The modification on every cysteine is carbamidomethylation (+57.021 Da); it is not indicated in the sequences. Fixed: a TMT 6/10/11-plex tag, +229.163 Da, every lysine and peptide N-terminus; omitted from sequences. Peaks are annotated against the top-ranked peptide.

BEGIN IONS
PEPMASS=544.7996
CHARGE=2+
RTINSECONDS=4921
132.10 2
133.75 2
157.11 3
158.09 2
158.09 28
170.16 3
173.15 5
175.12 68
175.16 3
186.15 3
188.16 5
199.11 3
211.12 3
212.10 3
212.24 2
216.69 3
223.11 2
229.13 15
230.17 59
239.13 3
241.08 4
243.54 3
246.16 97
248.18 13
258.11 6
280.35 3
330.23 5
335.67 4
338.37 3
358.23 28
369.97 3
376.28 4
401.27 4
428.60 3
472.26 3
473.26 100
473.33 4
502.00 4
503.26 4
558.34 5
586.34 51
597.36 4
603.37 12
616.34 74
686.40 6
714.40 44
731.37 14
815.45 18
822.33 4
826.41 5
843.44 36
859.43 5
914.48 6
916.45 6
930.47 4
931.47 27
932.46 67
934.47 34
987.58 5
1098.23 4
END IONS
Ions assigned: 473.26 b2 | 246.16 y2 | 616.34 y5 | 175.12 y1 | 230.17 whole tag | 586.34 b3 | 714.40 b4 | 843.44 b5 | 358.23 b1 | 158.09 y1-NH3 | 815.45 a5 | 229.13 y2-NH3 | 731.37 y6 | 914.48 b6 | 258.11 internal-QE | 558.34 a3 | 330.23 a1 | 826.41 b5-NH3 | 503.26 y4 | 157.11 y1-H2O
Rank 1: QDLQEAR
Confidence: 0.99
Error: +2.0 ppm | Bond coverage: 6 of 6 | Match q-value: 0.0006 | Source protein: Merlin (NF2, P35240) | Location: 456-462 | Species: Homo sapiens | Observed mass: 1087.585 Da

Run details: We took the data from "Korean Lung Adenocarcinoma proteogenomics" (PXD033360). Source species: Homo sapiens. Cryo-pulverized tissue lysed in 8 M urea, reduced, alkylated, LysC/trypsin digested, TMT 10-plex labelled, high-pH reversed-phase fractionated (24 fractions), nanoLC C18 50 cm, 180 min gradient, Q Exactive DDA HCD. The proteins underwent trypsin digestion. The instrument in this experiment was Q Exactive; ions were fragmented by HCD.